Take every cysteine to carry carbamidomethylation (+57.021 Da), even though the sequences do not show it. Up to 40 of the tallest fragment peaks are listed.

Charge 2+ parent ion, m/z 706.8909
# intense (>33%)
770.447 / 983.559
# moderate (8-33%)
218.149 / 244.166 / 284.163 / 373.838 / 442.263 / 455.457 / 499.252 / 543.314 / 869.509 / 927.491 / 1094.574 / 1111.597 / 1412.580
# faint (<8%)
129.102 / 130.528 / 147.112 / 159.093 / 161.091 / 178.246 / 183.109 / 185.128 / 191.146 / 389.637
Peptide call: TSLQNVNITPTPK, probability 0.99
Calculated monoisotopic mass: 1411.7671 Da; Error: +0.1 ppm; Cleavages seen: 8 of 12; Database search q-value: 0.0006; Precursor neutral mass: 1411.767 Da; Stretches of unproven order: T1-L3, N7-I8, P10-T11
Fragment matches:
* 129.102 = y1-H2O
* 147.112 = y1
* 161.091 = a2
* 244.166 = y2
* 284.163 = b3-H2O
* 442.263 = y4
* 543.314 = y5
* 770.447 = y7
* 869.509 = y8
* 983.559 = y9
* 1094.574 = y10-NH3
* 1111.597 = y10

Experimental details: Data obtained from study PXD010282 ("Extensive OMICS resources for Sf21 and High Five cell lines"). Species listed for the study: Spodoptera frugiperda and Trichoplusia ni. Conditions of this sample: strain: High Five; material: cells; extract: tryptic peptides, high pH reversed-phase prefractionated; method: MaxQuant Andromeda peak list, HCD FTMS. The digestion used trypsin. Note that fragments of known charge are reported as if singly charged.